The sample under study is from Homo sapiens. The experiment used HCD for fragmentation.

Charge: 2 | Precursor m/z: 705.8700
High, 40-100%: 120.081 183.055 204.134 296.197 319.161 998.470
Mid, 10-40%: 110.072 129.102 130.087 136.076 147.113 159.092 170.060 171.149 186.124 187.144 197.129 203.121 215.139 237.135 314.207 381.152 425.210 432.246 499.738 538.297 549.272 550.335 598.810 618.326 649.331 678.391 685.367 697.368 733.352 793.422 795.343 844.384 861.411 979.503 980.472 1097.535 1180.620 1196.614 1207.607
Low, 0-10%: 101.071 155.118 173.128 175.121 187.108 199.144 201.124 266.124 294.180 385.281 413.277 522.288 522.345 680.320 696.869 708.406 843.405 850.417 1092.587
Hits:
1. LTVVHQDWLN[+0.9840]GK [0.99]
Mods: deamidation on N10
Elemental formula: C64H99N17O19
Theoretical neutral mass: 1409.7303 Da
Matched intensity: 76%
Backbone bonds with an ion: 11 of 11
Source protein: Immunoglobulin heavy constant gamma 2 (IGHG2, P01859)
Residues: 185-196
Protein's organism: Homo sapiens
Order taken from the database: none
Assigned peaks:
mz,ion
147.11,y1+
204.13,y2+
319.16,y3+
432.25,y4+
618.33,y5+
733.35,y6+
861.41,y7+
998.47,y8+
499.74,y8++
1097.54,y9+
549.27,y9++
1196.61,y10+
598.81,y10++
649.33,y11++
215.14,b2+
314.21,b3+
413.28,b4+
550.34,b5+
678.39,b6+
793.42,b7+
979.50,b8+
1092.59,b9+
1207.61,b10+
129.10,y1-H2O+
130.09,y1-NH3+
186.12,y2-H2O+
187.11,y2-NH3+
843.41,y7-H2O+
844.38,y7-NH3+
197.13,b2-H2O+
296.20,b3-H2O+
187.14,a2+
385.28,a4+
696.87,prec-H2O++
171.15,int(VV-CO)
173.13,int(TV-CO)
199.14,int(VV)
201.12,int(TV)
237.14,int(VH)
266.12,int(HQ)
381.15,int(HQD)
101.07,immonium Q
110.07,immonium H
159.09,immonium W
697.37,prec-H2O++ M+1